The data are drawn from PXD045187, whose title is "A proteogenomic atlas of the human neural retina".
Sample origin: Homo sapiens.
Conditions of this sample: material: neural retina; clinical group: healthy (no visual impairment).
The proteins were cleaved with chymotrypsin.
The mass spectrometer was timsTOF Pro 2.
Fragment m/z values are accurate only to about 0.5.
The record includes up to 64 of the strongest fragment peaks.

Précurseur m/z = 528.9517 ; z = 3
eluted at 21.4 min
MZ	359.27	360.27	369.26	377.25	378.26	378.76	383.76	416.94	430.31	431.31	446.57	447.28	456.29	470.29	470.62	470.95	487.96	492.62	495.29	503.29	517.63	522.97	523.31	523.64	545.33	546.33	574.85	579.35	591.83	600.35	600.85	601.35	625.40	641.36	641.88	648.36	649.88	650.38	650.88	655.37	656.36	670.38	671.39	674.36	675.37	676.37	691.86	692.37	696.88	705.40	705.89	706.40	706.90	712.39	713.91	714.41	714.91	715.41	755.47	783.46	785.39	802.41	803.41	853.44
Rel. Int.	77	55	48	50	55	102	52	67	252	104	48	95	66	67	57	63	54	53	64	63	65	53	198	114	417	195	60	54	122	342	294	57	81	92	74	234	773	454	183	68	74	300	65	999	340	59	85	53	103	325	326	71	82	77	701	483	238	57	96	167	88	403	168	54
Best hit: GTQVRQLQEDAARL
Conf.: 99%
PTMs: none; Calculated monoisotopic mass: 1583.8380 Da; Cleavages seen: 8 of 13; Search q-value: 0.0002; Source protein: Spectrin beta chain, non-erythrocytic 1 (SPTBN1, Q01082); Taxon: Homo sapiens; Neutral mass: 1583.833 Da; Stretches of unproven order: G1-T2, Q3-V4, R5-Q6, A12-L14
Fragment assignments: 359.27 -> y3; 430.31 -> y4; 447.28 -> b8-H2O 2+; 456.29 -> b8 2+; 523.31 -> parent-H2O 3+; 545.33 -> y5; 546.33 -> y5 isotope; 600.35 -> y10 2+; 656.36 -> y6-H2O; 670.38 -> b6; 671.39 -> b6 isotope; 674.36 -> y6; 675.37 -> y6 isotope; 713.91 -> y12 2+; 755.47 -> y13-H2O 2+ or a7; 783.46 -> b7; 785.39 -> y7-NH3; 802.41 -> y7; 803.41 -> y7 isotope